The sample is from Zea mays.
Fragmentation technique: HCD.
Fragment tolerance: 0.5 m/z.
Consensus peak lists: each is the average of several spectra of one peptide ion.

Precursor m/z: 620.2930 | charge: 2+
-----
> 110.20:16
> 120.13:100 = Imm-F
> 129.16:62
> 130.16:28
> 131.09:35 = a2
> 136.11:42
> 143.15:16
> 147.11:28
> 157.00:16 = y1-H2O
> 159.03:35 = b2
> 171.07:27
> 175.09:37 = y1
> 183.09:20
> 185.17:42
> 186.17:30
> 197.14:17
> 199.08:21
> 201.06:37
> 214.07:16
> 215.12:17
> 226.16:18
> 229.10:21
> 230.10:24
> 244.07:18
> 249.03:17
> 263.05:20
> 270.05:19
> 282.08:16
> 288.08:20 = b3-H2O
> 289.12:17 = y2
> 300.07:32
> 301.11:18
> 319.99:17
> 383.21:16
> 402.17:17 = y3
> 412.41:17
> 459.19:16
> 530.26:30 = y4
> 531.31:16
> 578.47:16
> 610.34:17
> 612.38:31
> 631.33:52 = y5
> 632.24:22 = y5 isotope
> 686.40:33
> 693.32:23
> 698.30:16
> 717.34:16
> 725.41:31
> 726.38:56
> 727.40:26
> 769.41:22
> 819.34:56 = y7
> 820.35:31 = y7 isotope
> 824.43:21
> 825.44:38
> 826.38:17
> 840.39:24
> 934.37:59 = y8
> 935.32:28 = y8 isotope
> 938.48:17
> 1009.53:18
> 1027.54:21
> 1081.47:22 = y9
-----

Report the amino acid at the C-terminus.
That is arginine (R).

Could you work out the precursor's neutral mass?
1238.571 Da, found by subtracting 1.00728 from the m/z and multiplying the difference by 2.

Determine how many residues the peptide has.
The peptide has 11 residues.

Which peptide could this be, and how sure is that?
SAFDGMTQLNR
Posterior probability: 99%
Could also be: none close

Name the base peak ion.
The peak at m/z 120.13 is Imm-F: the immonium ion of phenylalanine.

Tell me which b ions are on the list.
b2.

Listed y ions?
y1, y2, y3, y4, y5, y7, y8 and y9.

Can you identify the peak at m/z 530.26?
The peak at m/z 530.26 is assigned to y4, which represents the last 4 residues (QLNR), charge 1+.